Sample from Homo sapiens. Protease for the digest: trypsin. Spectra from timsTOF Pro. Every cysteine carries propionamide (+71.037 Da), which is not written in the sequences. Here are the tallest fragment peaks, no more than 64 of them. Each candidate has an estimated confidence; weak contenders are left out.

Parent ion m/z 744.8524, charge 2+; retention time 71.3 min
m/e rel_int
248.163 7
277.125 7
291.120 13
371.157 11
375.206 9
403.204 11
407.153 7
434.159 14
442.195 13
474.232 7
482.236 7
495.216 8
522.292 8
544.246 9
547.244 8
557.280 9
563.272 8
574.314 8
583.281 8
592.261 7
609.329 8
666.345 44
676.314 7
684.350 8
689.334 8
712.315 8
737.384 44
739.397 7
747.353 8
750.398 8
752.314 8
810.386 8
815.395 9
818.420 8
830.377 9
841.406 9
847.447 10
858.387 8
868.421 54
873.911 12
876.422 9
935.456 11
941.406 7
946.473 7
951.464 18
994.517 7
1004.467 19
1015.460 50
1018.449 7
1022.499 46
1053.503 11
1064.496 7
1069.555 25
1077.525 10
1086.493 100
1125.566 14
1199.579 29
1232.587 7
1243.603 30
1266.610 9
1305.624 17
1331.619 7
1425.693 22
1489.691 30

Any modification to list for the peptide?
Yes, it bears oxidation on M6.

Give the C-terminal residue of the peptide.
K = lysine.

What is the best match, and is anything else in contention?
#1 ASMIAM[Oxidation]MAGSDFIK (98%)

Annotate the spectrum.
522.292: y4+, 609.329: y5+ +S, 666.345: y6+ +G, 737.384: y7+ +A, 868.421: y8+ +M, 1015.460: y9+ +M[Oxidation], 1086.493: y10+ +A, 1199.579: y11+ +I, 403.204: b4+, 752.314: b7+ +AM[Oxidation]M, 951.464: y9-CH4SO+, 1022.499: y10-CH4SO+, 375.206: a4+, 407.153: int GSDF

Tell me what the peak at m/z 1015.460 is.
The ion y9+ accounts for m/z 1015.460: the last 9 residues (MMAGSDFIK), charge 1+.

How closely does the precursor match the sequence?
The error is +5.4 ppm, given a calculated m/z of 744.8484.

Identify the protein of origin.
Deoxyribose-phosphate aldolase (DERA, Q9Y315), residues 205 to 218.

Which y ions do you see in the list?
y4, y5, y6, y7, y8, y9, y10 and y11.